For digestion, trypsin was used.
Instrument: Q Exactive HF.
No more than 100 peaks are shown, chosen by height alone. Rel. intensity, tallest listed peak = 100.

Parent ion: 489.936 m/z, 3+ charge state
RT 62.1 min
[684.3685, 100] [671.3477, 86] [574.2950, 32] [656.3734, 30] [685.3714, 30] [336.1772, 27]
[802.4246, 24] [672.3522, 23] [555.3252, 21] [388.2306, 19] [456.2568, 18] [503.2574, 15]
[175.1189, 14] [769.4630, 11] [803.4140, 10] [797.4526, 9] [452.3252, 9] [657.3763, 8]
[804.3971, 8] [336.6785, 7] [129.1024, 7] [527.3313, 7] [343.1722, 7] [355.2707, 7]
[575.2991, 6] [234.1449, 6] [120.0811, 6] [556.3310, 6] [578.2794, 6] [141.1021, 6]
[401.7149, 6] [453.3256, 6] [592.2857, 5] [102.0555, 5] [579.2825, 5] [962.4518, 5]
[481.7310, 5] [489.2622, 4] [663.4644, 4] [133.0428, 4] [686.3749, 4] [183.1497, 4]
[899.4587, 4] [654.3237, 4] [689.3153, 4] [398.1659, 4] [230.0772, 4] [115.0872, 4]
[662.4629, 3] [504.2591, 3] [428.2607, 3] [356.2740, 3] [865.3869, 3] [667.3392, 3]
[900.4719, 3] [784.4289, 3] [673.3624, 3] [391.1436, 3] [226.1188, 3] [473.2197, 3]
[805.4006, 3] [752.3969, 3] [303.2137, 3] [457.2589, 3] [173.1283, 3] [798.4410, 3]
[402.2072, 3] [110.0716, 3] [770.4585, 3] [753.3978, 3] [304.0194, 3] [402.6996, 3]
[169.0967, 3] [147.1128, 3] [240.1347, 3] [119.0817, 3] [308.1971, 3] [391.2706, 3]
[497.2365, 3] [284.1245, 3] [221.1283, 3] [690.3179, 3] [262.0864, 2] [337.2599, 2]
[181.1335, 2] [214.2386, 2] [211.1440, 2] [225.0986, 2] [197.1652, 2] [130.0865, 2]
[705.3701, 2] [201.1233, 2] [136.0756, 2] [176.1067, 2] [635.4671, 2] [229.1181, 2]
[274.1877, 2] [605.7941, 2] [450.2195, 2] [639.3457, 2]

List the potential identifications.
RGEIVEIPADNVR
Reliability: very high, 99%

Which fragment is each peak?
y1 175.12, y2 274.19, y3 388.23, y4 503.26, y5 574.30, y6 671.35, y6++ 336.18, y7 784.43, b3 343.17, b4 456.26, b5 555.33, b6 684.37, b7 797.45, y6-NH3 654.32, b6-NH3 667.34, a4 428.26, a5 527.33, a6 656.37, PA-CO internal 141.10, PA internal 169.10, IP-CO internal 183.15, VE-CO internal 201.12, IP internal 211.14, VE internal 229.12, DN internal 230.08, PAD internal 284.12, PADN internal 398.17, PADNV internal 497.24, imm(E) 102.06, y6++ M+1 336.68, b4 M+1 457.26, y4 M+1 504.26, b5 M+1 556.33, y5 M+1 575.30, a6 M+1 657.38, y6 M+1 672.35, b6 M+1 685.37, b6 M+2 686.37
Apparently also in the isolation window: KLLPPLPQGASESK (3+), giving y1 147.11, y2 234.14, b3 355.27, y4 450.22, b4 452.33, y6 578.28, b6 662.46